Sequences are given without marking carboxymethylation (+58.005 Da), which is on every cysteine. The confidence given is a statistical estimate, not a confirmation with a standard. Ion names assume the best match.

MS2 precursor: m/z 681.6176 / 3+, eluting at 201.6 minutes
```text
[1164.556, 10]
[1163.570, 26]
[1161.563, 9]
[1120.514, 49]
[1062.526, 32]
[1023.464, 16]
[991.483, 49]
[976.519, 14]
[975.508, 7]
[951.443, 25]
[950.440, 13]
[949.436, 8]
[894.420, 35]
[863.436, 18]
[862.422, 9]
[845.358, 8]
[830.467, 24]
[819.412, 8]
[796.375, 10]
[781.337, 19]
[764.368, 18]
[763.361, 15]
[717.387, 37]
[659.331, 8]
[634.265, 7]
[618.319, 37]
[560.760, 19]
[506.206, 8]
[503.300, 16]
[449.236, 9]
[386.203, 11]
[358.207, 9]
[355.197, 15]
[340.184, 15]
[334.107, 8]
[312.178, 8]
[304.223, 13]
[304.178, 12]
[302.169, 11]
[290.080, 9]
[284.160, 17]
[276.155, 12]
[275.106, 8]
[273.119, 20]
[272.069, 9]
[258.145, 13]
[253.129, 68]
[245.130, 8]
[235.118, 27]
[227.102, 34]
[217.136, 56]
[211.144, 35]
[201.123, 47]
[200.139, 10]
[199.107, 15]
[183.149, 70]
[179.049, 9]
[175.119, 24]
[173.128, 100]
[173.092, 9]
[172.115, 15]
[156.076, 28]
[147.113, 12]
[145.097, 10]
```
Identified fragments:
175.119 y1 +R
312.178 y2 +H
449.236 y3 +H
819.412 y6 +ELQ
290.080 b2 +CQ
272.069 b2-H2O
Matches: {"CQELCCELQELQHHR": 0.90}
Calculated monoisotopic mass: 2041.8292 Da; Mass error: +0.9 ppm; Backbone bonds with an ion: 5 of 14; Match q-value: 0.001

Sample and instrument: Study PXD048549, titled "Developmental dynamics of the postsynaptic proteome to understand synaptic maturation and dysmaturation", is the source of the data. The study's record names Callithrix jacchus and Mus musculus. The sample: health: normal; time: adult; extract: postsynaptic density fraction. Digestion: trypsin. MS instrument: Q Exactive HF-X | fragmentation: HCD.